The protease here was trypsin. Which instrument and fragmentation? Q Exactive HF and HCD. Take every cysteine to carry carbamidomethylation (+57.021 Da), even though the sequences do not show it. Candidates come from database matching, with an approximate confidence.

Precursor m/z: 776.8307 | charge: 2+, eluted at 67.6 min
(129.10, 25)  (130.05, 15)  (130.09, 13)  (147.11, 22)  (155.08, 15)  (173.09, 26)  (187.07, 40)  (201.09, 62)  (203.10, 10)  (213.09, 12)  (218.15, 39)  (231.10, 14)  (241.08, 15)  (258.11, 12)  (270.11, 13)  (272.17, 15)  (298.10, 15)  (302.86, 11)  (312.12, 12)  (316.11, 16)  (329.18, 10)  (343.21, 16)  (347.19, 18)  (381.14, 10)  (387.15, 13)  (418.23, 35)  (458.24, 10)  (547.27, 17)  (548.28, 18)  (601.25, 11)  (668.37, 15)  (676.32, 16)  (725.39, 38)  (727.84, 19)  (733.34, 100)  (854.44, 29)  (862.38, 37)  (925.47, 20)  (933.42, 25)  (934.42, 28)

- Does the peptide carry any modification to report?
  Yes. Modification list: phosphorylation on S4.

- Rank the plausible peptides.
  TTES(ph)EAEGPLDAPR (high, 95%)

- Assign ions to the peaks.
  203.10 = b(2), 258.11 = AEG internal, 272.17 = y(2), 343.21 = y(3), 387.15 = EAEG internal, 458.24 = y(4), 601.25 = b(6)-H3PO4, 668.37 = y(6), 725.39 = y(7), 727.84 = parent-H3PO4²⁺, 854.44 = y(8), 925.47 = y(9)

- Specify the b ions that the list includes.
  b2.